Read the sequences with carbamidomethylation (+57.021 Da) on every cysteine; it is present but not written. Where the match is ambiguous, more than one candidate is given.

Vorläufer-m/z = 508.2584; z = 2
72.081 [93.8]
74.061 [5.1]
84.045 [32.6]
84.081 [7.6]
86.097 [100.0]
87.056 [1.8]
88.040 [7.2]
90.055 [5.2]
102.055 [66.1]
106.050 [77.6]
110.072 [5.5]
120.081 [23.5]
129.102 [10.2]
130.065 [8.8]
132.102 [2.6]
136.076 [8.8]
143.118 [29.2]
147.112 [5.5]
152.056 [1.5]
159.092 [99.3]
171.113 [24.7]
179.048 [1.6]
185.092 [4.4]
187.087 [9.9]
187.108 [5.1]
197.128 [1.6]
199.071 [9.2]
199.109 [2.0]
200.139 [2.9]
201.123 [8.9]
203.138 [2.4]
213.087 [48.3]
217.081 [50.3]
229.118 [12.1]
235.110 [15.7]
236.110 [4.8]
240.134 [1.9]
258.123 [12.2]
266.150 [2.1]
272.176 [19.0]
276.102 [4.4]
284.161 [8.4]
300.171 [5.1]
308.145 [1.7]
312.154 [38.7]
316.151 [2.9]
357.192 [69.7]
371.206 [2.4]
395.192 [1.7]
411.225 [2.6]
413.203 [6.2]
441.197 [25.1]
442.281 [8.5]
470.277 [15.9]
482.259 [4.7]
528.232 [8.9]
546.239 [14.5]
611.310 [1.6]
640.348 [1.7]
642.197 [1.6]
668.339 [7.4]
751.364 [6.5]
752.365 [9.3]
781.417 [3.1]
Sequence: VAWIPDVES
Confidence: very likely, 95%
Also possible: nothing close
Backbone bonds with an ion: 5 of 8; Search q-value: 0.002; Observed mass: 1014.502 Da; Cleavage: one end was not made by the enzyme; Stretches of unproven order: V1-A2, P5-V7
Fragment ions: Imm-V (72.081); Imm-E-H2O (84.045); Imm-L/I (86.097); y1-H2O (88.040); Imm-E (102.055); y1 (106.050); a2 (143.118); Imm-W (159.092); b2 (171.113); int(PD-CO) (185.092); int(VE-CO) (201.123); int(PD) (213.087); y2-H2O (217.081); int(VE) (229.118); int(AW) (258.123); int(WI-CO) (272.176); int(WI) (300.171); int(PDV) (312.154); y3-H2O (316.151); b3 (357.192); int(AWI) (371.206); int(PDVE) (441.197); a4 (442.281); b4 (470.277); y5-H2O (528.232); y5 (546.239); b7 (781.417)

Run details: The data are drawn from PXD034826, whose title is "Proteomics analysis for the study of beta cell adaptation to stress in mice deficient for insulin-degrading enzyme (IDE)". Taxon: Mus musculus. Sample details: strain: NOD; material: pancreatic islets. Peptides were produced with trypsin as the protease. The instrument used was timsTOF. Fragment peaks have been charge-reduced to 1+ wherever their charge could be determined.